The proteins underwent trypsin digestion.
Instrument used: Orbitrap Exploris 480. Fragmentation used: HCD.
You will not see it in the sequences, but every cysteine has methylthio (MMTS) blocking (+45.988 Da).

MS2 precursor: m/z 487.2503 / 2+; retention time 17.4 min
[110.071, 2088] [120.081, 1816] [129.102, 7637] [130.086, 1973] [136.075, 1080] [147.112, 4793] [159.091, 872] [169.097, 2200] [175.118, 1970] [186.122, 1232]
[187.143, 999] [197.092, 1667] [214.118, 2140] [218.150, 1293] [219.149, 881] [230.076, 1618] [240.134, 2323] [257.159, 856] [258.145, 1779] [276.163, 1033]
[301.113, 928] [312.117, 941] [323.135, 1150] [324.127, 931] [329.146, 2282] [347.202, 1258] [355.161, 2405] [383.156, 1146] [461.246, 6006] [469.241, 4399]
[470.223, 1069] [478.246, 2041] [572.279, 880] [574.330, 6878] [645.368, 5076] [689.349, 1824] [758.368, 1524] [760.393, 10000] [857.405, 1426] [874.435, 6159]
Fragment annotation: 147.112 = y1+ +K; 218.150 = y2+ +A; 574.330 = y5+ +ENI; 689.349 = y6+ +D; 129.102 = y1-H2O+; 130.086 = y1-NH3+; 383.156 = b4-NH3+; 257.159 = a3+; 478.246 = prec-H2O++
Likeliest peptide: QGVDENIAK
Confidence: 85%
Mods: none | Calculated monoisotopic mass: 972.4876 Da | Precursor error: -1.6 ppm | Share of listed intensity explained: 29% | Backbone bonds with an ion: 4 of 8 | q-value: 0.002
Another precursor seems to contribute: VNDALNATR [z=2] - 175.118 = y1+; 214.118 = b2+; 329.146 = b3+; 347.202 = y3+; 461.246 = y4+; 645.368 = y6+; 760.393 = y7+; 874.435 = y8+